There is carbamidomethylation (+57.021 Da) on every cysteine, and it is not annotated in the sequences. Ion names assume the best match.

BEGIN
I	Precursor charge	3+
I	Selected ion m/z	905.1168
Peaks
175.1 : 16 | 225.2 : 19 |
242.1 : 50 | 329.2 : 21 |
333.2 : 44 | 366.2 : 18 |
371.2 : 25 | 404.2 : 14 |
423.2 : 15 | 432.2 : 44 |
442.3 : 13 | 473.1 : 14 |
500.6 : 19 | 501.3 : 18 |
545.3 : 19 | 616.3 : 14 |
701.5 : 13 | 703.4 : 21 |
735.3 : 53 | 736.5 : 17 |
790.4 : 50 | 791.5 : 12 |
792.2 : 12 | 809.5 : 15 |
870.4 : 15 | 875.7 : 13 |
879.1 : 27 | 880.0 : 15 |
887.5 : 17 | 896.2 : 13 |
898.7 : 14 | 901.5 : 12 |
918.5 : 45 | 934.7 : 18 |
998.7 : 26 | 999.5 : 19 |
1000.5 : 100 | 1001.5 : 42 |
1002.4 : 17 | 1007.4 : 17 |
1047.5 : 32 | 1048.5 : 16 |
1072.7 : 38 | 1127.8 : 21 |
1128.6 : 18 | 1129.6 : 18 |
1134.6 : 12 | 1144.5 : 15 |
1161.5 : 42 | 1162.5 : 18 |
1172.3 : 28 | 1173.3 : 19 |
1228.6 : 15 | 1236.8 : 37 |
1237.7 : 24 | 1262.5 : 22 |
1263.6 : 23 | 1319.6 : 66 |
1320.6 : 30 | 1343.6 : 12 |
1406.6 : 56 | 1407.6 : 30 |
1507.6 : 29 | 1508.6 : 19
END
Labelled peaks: -
Rank 1: unknown
Observed mass: 2712.329 Da

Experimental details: The analysed material came from Homo sapiens. Spectra from Orbitrap Fusion. Fragment masses are of low resolution, good to about 0.5 m/z.